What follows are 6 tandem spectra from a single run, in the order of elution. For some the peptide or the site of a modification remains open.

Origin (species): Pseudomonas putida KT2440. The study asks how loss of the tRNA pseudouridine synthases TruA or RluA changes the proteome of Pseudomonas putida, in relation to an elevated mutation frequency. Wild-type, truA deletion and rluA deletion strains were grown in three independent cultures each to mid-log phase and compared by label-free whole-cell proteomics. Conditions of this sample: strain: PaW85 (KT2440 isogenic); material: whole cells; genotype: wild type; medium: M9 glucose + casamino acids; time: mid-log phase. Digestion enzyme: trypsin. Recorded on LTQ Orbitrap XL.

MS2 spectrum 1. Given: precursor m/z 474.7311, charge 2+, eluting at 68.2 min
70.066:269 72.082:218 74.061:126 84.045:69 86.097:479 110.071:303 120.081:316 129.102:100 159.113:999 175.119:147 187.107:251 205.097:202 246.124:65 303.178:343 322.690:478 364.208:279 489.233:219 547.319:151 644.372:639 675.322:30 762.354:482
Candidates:
* SVSWADQR (prob. 95%)
Formula: C40H61N13O14
Calculated mass: 947.4461 Da
Fragment matches:
y1 175.12
y2 303.18
y5 675.32
y6 762.35
b2 187.11
a2 159.11
Imm-V 72.08
Imm-Q-NH3 84.05

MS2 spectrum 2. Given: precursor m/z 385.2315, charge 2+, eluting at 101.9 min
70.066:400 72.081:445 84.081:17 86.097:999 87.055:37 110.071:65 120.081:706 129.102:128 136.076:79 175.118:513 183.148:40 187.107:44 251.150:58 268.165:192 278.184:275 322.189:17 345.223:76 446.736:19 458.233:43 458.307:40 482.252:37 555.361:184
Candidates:
* VDPLGLR (prob. 90%)
Formula: C34H60N10O10
Calculated mass: 768.4494 Da
Fragment matches:
y1 175.12
y3 345.22
y4 458.31
y5 555.36
y5++ 278.18
a2 187.11
int PLG 268.17
Imm-P 70.07
Imm-V 72.08
Imm-L/I 86.10

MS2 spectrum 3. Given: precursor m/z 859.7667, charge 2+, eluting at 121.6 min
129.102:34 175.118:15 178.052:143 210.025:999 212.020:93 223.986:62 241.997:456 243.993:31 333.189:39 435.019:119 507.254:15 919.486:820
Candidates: no peptide assigned

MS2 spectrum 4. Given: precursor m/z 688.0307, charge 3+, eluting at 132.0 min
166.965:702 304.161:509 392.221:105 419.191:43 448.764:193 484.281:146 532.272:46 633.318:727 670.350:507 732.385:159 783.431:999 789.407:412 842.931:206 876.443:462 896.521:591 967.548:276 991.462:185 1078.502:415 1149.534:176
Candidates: not identified

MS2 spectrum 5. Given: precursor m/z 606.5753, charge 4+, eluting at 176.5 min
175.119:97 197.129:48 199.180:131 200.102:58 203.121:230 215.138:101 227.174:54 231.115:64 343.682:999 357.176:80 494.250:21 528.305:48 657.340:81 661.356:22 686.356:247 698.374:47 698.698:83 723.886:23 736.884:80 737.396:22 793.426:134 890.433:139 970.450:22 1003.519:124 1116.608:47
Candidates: no peptide assigned

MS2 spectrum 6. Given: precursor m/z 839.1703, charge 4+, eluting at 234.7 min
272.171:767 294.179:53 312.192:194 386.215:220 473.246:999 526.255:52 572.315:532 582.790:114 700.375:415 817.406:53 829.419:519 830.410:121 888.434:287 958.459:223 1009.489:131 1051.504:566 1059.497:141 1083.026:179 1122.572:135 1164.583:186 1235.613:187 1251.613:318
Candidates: not identified